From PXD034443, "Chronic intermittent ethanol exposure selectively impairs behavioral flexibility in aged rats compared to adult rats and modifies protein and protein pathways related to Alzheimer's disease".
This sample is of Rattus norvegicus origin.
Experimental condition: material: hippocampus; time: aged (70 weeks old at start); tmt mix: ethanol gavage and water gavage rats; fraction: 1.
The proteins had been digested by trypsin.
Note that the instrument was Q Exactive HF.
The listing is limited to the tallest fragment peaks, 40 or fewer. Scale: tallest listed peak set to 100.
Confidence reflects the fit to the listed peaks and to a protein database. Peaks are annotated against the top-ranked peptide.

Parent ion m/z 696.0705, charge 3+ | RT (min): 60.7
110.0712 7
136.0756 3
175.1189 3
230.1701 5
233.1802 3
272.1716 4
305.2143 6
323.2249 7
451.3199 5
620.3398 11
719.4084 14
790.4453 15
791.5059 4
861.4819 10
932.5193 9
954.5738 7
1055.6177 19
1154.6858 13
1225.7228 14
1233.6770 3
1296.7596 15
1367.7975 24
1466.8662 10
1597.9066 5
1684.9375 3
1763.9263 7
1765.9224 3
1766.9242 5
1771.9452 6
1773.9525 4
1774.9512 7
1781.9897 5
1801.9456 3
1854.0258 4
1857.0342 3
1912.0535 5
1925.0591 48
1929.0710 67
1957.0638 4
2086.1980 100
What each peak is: [(175.1189, "y1"), (272.1716, "y2"), (791.5059, "y4"), (954.5738, "y5"), (1055.6177, "y6"), (1154.6858, "y7"), (1225.7228, "y8"), (1296.7596, "y9"), (1367.7975, "y10"), (1466.8662, "y11"), (1597.9066, "y12"), (1684.9375, "y13"), (620.3398, "b3"), (719.4084, "b4"), (790.4453, "b5"), (861.4819, "b6"), (932.5193, "b7"), (2086.1980, "precursor"), (136.0756, "imm. Y"), (305.2143, "cleaved tag")]
Plausible peptides:
* [TMTpro]-PSMVAAAVTYSK[TMTpro]PR (99%)
PTMs: a TMTpro tag on the N-terminus and a TMTpro tag on K12
Error: -0.2 ppm
Precursor neutral mass: 2085.190 Da
Stretches of unproven order: S11-K12